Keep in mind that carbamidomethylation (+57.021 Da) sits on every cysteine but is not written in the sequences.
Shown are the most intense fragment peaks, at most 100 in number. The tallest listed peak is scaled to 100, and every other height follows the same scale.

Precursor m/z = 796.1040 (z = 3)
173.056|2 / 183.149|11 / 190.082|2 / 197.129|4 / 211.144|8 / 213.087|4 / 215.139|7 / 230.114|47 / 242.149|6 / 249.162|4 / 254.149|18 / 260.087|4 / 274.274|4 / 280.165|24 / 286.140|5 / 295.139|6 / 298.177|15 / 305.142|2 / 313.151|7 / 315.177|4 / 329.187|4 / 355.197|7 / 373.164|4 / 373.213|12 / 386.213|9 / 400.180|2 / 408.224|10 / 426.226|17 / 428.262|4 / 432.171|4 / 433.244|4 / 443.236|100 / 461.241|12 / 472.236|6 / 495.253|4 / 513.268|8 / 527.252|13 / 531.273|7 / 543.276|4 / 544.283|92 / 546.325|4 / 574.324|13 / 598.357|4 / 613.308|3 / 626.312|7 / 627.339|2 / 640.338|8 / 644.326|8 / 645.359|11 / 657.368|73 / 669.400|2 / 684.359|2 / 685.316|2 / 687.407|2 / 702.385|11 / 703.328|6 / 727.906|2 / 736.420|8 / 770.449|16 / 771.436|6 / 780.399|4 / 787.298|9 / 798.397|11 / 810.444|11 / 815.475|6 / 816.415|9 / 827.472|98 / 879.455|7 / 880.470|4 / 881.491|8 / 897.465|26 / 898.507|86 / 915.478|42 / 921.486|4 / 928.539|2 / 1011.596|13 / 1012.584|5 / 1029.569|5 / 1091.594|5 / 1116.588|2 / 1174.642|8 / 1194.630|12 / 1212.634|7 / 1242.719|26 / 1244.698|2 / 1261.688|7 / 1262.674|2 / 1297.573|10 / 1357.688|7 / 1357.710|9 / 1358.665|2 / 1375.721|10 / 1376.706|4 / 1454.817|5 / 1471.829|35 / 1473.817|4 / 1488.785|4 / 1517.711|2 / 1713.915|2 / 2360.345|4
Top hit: GTITASGDLVPLSYIAGLLTGRPN
Estimated confidence: 99%
Modified residues: none
Explained intensity: 80%
Bond coverage: 16 of 23
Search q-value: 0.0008
Measured neutral mass: 2385.290 Da
Annotated peaks: 173.056 (int(GD)), 183.149 (int(PL-28)), 197.129 (int(VP)), 211.144 (int(PL)), 213.087 (y2-17), 215.139 (int(TI)), 230.114 (y2), 242.149 (int(IAG)), 254.149 (b3-18), 260.087 (int(SGD)), 280.165 (int(PLS-18)), 286.140 (int(GDL)), 298.177 (int(PLS)), 315.177 (int(TGR)), 329.187 (y6^2), 355.197 (b4-18), 373.213 (b4), 386.213 (y3), 428.262 (int(LTGR)), 443.236 (y4), 461.241 (int(PLSY)), 513.268 (b6-18), 527.252 (y5-17), 531.273 (b6), 544.283 (y5), 574.324 (int(PLSYI)), 640.338 (y6-17), 645.359 (int(PLSYIA)), 657.368 (y6), 685.316 (b8-18), 703.328 (b8), 727.906 (y14-17^2), 736.420 (y14^2), 770.449 (y7), 798.397 (b9-18), 810.444 (y8-17), 816.415 (b9), 827.472 (y8), 881.491 (y9-17), 897.465 (b10-18), 898.507 (y9), 915.478 (b10), 1011.596 (y10), 1174.642 (y11), 1194.630 (b13-18), 1212.634 (b13), 1261.688 (y12), 1357.710 (b14-18), 1375.721 (b14), 1454.817 (y14-17), 1471.829 (y14), 1488.785 (b15)

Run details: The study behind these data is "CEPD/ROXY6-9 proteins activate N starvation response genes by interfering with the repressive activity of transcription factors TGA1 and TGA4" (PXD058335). Organism: Arabidopsis thaliana. Experimental condition: strain: Col-0; material: root; treatment: biotin 150 µM, 1 h; extract: streptavidin pull-down of biotinylated proteins. The peptides result from digestion with trypsin. Spectrometer: Q Exactive HF. Multiply charged fragments may be listed at their singly charged m/z, since the data were charge-deconvoluted.